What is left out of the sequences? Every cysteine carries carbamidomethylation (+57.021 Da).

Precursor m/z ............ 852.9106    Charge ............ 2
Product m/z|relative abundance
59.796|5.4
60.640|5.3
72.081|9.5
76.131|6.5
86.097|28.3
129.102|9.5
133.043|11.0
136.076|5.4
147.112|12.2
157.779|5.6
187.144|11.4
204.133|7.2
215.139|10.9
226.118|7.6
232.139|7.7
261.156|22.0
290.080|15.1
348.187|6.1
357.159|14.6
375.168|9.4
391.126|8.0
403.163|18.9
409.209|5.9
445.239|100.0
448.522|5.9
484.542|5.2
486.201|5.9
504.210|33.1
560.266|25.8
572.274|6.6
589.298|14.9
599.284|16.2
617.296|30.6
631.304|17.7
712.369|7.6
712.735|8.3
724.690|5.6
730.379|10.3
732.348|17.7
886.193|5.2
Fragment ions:
mz,ion
86.097,L/I immonium
129.102,y1-H2O
133.043,C(cam) immonium
147.112,y1
187.144,a2
204.133,y2
215.139,b2
261.156,y3
290.080,int(CE)
348.187,y4
357.159,b3-H2O
375.168,b3
391.126,int(TCE)
403.163,int(CEL)
445.239,y5
486.201,b4-H2O
504.210,b4
560.266,y6
589.298,a5
599.284,b5-H2O
617.296,b5
631.304,y7
712.369,b6-H2O
730.379,b6
732.348,y8
Putative peptide: LTCELLNETADPSGGK [0.99]
Modified residues: only the fixed ones | Formula: C70H117N19O28S | Calculated mass: 1703.8036 Da | Precursor error: +1.8 ppm | Matched intensity: 83% | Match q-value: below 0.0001 | Observed mass: 1703.807 Da

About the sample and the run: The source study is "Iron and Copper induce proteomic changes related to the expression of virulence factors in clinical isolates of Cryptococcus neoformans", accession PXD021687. In terms of species, the sample is from Cryptococcus neoformans VNI. Recorded for this sample: strain: clinical isolate 2807 (VNI); material: cytoplasmic protein extract of yeast cells; medium: minimal medium. Cleaved with trypsin. What were the spectra measured on? Q Exactive HF.